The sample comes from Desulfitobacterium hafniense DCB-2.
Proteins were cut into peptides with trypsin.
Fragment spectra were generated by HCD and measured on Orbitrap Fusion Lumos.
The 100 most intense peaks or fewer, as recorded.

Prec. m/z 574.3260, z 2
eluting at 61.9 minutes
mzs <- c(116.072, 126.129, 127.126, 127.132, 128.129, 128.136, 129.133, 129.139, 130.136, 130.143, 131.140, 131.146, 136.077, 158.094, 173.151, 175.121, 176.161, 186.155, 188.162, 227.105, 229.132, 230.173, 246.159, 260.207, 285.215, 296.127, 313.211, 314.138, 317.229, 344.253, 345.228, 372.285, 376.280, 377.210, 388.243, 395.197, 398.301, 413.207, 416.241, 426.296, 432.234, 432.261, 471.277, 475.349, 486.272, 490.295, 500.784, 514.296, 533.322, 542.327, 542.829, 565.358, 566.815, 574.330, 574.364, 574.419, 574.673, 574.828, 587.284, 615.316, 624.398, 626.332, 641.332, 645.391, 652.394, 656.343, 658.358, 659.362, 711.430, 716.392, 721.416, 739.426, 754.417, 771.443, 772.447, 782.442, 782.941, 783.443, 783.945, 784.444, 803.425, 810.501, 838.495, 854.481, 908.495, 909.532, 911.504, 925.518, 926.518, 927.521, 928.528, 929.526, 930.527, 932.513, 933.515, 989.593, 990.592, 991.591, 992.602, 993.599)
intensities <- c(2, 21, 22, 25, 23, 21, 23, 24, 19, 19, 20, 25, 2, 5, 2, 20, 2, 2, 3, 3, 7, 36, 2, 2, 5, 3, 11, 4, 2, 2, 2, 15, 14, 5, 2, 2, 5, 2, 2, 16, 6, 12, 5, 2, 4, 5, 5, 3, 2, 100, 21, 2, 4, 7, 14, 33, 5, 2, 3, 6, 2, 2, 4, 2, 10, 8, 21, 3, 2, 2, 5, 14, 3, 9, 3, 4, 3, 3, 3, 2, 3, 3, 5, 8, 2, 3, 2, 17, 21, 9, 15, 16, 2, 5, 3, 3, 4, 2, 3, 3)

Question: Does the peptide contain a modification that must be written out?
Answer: Yes - a TMT 6/10/11-plex tag on the N-terminus and oxidation on M1.

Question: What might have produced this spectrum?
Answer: [TMT6plex]-M[Oxidation]IPESVAR
Conf.: 0.99

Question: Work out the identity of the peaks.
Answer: reporter 126.129, reporter 127.126, reporter 127.132, reporter 128.129, reporter 128.136, reporter 129.133, reporter 129.139, reporter 130.136, reporter 130.143, reporter 131.140, reporter 131.146, y(1)-17 158.094, y(1) 175.121, y(2)-17 229.132, tag ion 230.173, y(2) 246.159, y(3) 345.228, b(1) 377.210, b(2)-64 426.296, y(4) 432.261, b(2) 490.295, precursor-64(2+) 542.327, precursor-64(2+) iso1 542.829, precursor(2+) 574.330, y(6)-17 641.332, b(4)-64 652.394, y(6) 658.358, y(6) iso1 659.362, b(4) 716.392, b(5)-64 739.426, y(7)-17 754.417, y(7) 771.443, y(7) iso1 772.447, b(5) 803.425, b(6)-64 838.495, b(7)-64 909.532